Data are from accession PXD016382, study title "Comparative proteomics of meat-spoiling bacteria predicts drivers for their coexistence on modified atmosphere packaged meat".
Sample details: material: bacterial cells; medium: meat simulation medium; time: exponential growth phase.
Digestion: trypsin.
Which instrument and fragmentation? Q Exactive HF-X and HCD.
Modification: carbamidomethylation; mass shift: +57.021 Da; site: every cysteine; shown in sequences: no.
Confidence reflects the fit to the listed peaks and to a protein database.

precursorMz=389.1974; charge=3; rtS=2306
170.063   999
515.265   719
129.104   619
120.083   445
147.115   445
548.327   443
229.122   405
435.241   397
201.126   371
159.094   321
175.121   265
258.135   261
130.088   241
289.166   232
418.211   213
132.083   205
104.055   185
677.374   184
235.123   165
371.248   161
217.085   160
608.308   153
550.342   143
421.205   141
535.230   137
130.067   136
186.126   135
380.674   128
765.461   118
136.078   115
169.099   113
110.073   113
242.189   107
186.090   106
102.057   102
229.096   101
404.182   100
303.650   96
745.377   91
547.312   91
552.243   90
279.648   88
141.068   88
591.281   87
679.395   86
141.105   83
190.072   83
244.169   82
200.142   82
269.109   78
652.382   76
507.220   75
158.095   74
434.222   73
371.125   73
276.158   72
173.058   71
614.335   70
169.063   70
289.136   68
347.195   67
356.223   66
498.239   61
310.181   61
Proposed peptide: WPHMVPENR (confident)
Modifications: none | Chemical formula: C52H76N16O13S | Theoretical neutral mass: 1164.5498 Da | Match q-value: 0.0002 | Order not shown by the fragments: W1-H3
Marked peaks: 102.057 [immonium E] | 104.055 [immonium M] | 110.073 [immonium H] | 158.095 [y1-17] | 159.094 [immonium W] | 175.121 [y1] | 258.135 [y4(2+)] | 289.166 [y2] | 418.211 [y3] | 421.205 [b3] | 498.239 [y4-17] | 515.265 [y4] | 552.243 [b4] | 614.335 [y5] | 745.377 [y6]